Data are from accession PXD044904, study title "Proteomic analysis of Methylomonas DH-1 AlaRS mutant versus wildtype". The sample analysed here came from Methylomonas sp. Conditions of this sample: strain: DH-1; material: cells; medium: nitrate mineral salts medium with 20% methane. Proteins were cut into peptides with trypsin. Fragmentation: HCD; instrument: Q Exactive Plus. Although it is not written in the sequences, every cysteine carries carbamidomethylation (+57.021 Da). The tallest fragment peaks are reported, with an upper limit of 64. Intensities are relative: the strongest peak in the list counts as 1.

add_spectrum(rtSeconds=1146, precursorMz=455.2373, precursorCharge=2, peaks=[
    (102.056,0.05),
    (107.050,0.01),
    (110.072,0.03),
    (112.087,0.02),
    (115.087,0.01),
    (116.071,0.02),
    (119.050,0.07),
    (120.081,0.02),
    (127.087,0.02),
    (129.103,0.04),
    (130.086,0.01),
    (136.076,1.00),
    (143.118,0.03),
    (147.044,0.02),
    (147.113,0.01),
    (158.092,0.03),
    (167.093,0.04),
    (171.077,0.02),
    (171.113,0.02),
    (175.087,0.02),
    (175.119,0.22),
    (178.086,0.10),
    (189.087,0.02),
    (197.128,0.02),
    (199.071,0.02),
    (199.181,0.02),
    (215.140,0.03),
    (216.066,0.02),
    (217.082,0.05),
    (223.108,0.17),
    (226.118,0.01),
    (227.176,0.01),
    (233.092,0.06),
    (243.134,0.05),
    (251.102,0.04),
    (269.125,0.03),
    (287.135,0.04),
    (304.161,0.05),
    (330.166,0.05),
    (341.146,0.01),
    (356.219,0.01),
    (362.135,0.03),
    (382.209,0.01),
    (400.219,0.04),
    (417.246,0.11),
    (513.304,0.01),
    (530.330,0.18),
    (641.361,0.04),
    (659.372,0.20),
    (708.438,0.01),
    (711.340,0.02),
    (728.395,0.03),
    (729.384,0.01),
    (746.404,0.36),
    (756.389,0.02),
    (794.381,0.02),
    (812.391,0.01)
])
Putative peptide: YSELLER
Certainty: 0.99
Mods: none | Elemental formula: C40H64N10O14 | Matched intensity: 81% | Backbone bonds with an ion: 6 of 6 | Observed mass: 908.460 Da | Stretches of unproven order: none
Fragment ions:
136.08,Y immonium
746.40,y6
175.12,y1
659.37,y5
530.33,y4
223.11,a2
417.25,y3
233.09,b2-H2O
330.17,int. SEL
304.16,y2
243.13,int. EL
217.08,int. SE
102.06,E immonium
287.14,y2-NH3
641.36,y5-H2O
251.10,b2
400.22,y3-NH3
158.09,y1-NH3
728.40,y6-H2O
362.14,b3-H2O
215.14,int. EL-CO
189.09,int. SE-CO
199.18,int. LL-CO
112.09,R-NH3 immonium
199.07,int. SE-H2O
227.18,int. LL
513.30,y4-NH3
729.38,y6-NH3
356.22,int. ELL